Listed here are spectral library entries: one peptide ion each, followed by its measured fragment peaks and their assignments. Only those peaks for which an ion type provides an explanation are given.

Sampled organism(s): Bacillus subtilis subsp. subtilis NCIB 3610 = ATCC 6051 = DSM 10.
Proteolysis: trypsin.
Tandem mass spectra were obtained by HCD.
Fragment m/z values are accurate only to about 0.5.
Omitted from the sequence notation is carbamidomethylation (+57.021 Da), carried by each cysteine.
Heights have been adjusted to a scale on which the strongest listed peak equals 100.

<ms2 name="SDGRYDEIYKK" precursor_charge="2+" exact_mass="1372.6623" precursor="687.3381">
<mz_array>242.19 260.21 275.21 558.27 586.38 678.23 694.19 823.22 824.23 936.39 937.33 1071.42 1099.44 1100.46</mz_array>
<intensity_array>13 100 32 47 62 18 21 47 11 41 10 19 46 30</intensity_array>
<annotation>"b3-H2O+" "b3+" "y2+" "y8++" "y9++" "parent-H2O++" "b6+" "b7+" "b7+ iso1" "b8+" "b8+ iso1" "a9+" "b9+" "b9+ iso1"</annotation>
</ms2>
Posterior probability: 0.99

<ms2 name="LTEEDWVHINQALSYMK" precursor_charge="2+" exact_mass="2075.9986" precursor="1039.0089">
<mz_array>215.11 260.04 278.21 326.08 441.16 528.13 529.20 588.10 602.70 643.46 774.03 840.27 873.30 954.39 1010.48 1067.46 1123.62</mz_array>
<intensity_array>37 31 80 28 49 100 46 34 34 24 25 25 31 68 50 53 38</intensity_array>
<annotation>"b2+" "y2-H2O+" "y2+" "b3-H2O+" "y3+" "y4+" "y4+ iso1" "b5+" "y10++" "y11-H2O++" "b6+" "y7+" "b7+" "y8+" "b8+" "y9+" "b9+"</annotation>
</ms2>
Posterior probability: 0.99

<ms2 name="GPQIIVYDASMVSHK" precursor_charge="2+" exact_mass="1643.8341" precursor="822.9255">
<mz_array>283.18 368.21 371.19 396.13 583.16 886.41 939.45 1037.36 1136.47</mz_array>
<intensity_array>84 56 48 72 37 39 39 100 65</intensity_array>
<annotation>"b3+" "a4+" "y3+" "b4+" "y5-H2O+" "b8+" "b9-H2O+" "y9+" "y10+"</annotation>
</ms2>
Posterior probability: 0.99

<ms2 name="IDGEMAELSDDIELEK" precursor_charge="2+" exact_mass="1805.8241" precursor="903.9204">
<mz_array>276.16 286.13 389.25 415.19 518.17 631.38 948.32 1061.51 1062.35 1190.49</mz_array>
<intensity_array>70 71 82 74 89 61 100 82 43 66</intensity_array>
<annotation>"y2+" "b3+" "y3+" "b4+" "y4+" "y5+" "y8+" "y9+" "y9+ iso1" "y10+"</annotation>
</ms2>
Posterior probability: 0.99

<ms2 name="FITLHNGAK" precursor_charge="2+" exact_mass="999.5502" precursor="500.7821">
<mz_array>233.11 261.16 275.14 362.08 370.88 389.15 390.33 491.97 526.19 527.29 594.20 639.25 740.32 741.27 853.27</mz_array>
<intensity_array>98 24 8 11 17 23 6 16 37 7 10 19 100 27 8</intensity_array>
<annotation>"a2+" "b2+" "y3+" "b3+" "y7++" "y4+" "y4+ iso1" "parent-H2O++" "y5+" "y5+ iso1" "b5-H2O+" "y6+" "y7+" "y7+ iso1" "y8+"</annotation>
</ms2>
Posterior probability: 0.99